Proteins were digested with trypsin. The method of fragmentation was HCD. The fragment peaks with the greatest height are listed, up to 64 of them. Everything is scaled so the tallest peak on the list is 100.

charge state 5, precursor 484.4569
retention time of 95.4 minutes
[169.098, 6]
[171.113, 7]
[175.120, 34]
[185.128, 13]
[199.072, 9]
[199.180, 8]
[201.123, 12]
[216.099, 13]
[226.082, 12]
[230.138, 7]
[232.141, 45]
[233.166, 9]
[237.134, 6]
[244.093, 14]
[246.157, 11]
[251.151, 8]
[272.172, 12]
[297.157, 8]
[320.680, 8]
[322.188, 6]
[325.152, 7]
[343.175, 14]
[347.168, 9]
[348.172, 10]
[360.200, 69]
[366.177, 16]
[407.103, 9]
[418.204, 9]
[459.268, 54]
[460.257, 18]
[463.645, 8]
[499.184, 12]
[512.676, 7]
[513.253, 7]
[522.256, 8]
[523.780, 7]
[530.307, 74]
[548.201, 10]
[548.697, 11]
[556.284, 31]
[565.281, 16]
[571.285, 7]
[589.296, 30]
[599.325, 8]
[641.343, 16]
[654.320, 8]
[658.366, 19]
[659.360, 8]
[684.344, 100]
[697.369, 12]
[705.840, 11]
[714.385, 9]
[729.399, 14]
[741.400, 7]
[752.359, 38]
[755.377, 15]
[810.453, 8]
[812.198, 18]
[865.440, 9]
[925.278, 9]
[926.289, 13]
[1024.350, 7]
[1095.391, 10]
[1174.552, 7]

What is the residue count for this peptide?
Residues: 21.

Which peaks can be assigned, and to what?
y1 175.120
y2 232.141
y3 347.168
y4 460.257
y5 589.296
y6 752.359
y7 865.440
y10 1174.552
y12^2 705.840
y13^2 755.377
y5-H2O 571.285
internal-DLH 366.177

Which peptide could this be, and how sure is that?
VDLHFIALVHVDGHLYELDGR
Est. probability: 99%
Other possibilities: none close